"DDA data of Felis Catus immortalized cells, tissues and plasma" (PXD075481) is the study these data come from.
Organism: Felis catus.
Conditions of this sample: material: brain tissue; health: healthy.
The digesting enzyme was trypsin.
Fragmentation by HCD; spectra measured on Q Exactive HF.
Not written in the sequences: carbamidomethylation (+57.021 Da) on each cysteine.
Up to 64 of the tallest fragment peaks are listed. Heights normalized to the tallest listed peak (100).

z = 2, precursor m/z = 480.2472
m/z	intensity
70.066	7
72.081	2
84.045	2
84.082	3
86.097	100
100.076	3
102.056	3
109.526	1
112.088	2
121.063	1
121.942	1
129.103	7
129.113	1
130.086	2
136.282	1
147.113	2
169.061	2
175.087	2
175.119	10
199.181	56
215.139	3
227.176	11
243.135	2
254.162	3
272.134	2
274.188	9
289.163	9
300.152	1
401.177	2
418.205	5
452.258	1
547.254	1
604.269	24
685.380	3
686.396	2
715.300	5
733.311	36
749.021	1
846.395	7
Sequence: LLEGEENR (confidence 0.99)
PTMs: none
Calculated mass: 958.4720 Da
Mass error: +8.2 ppm
Backbone bonds with an ion: 7 of 7
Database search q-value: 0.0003
From protein: Glial fibrillary acidic protein (GFAP, A0ABI7WV05)
Order not shown by the fragments: none
Peak assignments:
70.066	7	?
72.081	2	?
84.045	2	immonium E-H2O
84.082	3	?
86.097	100	immonium L/I
100.076	3	?
102.056	3	immonium E
109.526	1	?
112.088	2	immonium R-NH3
121.063	1	?
121.942	1	?
129.103	7	?
129.113	1	immonium R
130.086	2	?
136.282	1	?
147.113	2	?
169.061	2	?
175.087	2	?
175.119	10	y1
199.181	56	a2
215.139	3	internal LE-CO
227.176	11	b2
243.135	2	internal LE
254.162	3	?
272.134	2	y2-NH3
274.188	9	?
289.163	9	y2
300.152	1	?
401.177	2	y3-NH3
418.205	5	y3
452.258	1	?
547.254	1	y4
604.269	24	y5
685.380	3	?
686.396	2	?
715.300	5	y6-H2O
733.311	36	y6
749.021	1	?
846.395	7	y7